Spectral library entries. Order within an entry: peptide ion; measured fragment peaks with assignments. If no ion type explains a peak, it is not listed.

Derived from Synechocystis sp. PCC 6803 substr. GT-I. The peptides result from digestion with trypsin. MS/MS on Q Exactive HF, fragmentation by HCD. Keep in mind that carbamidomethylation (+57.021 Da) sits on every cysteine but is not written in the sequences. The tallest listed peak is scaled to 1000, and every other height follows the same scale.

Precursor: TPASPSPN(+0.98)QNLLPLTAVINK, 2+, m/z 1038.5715
855.53,1000 (y8)
768.44,854 (y14^2+)
1221.61,745 (b12)
357.18,545 (b4)
261.16,517 (y2)
541.26,476 (b6)
1535.89,460 (y14)
860.49,458 (y16^2+)
374.24,398 (y3)
1719.96,375 (y16)
294.18,304 (internal-PLT-18)
1323.80,259 (y12)
753.34,249 (b8)
270.14,212 (b3)
473.31,208 (y4)
183.15,207 (internal-LP-28)
904.00,207 (y17^2+)
339.17,204 (b4-18)
968.61,193 (y9)
1030.07,180 (precursor-18^2+ M+1)
1108.53,174 (b11)
1195.74,169 (y11)
523.25,168 (b6-18)
1204.59,166 (b12-17)
171.11,159 (a2)
312.19,156 (internal-PLT)
199.11,154 (b2)
482.30,149 (internal-PLTAV)
1438.82,148 (y13)
544.35,148 (y5)
1203.60,147 (b12-18)
211.14,145 (internal-LP)
147.11,134 (y1)
383.23,128 (internal-PLTA)
242.15,127 (a3)
645.39,122 (y6)
1029.57,121 (precursor-18^2+)
681.36,120 (internal-PN(+0.98)QNLL)
595.38,101 (internal-PLTAVI)
256.13,97 (internal-PAS)
252.13,96 (b3-18)
1702.92,96 (b17)
1081.70,89 (y10)
P(correct): 98%

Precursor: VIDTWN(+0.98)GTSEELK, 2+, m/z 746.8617
185.16,1000 (a2)
1280.56,598 (y11)
878.41,460 (y8)
763.38,353 (y7)
213.16,344 (b2)
1064.49,321 (y9)
1165.54,220 (y10)
328.19,160 (b3)
217.08,109 (internal-DT)
1262.55,106 (y11-18)
429.23,101 (b4)
605.31,90 (y5)
159.09,83 (imm(W))
147.11,79 (y1)
860.40,63 (y8-18)
129.10,58 (y1-18)
260.20,57 (y2)
389.24,56 (y3)
229.12,44 (internal-ID)
411.22,42 (b4-18)
706.36,41 (y6)
330.17,40 (internal-IDT)
518.28,40 (y4)
1393.65,40 (y12)
524.24,34 (y9-17^2+)
288.13,34 (internal-TW)
631.78,33 (y11-18^2+)
189.09,32 (internal-TS)
597.30,30 (b5-18)
302.11,30 (internal-WN(+0.98))
403.16,29 (internal-DTW)
371.23,28 (y3-18)
260.14,27 (internal-TW-28)
385.15,26 (internal-DTW-18)
518.19,26 (internal-DTWN(+0.98))
130.09,26 (y1-17)
1046.48,26 (y9-18)
712.33,25 (b6-18)
346.12,22 (internal-SEE)
401.24,18 (a4)
312.15,17 (internal-IDT-18)
P(correct): 99%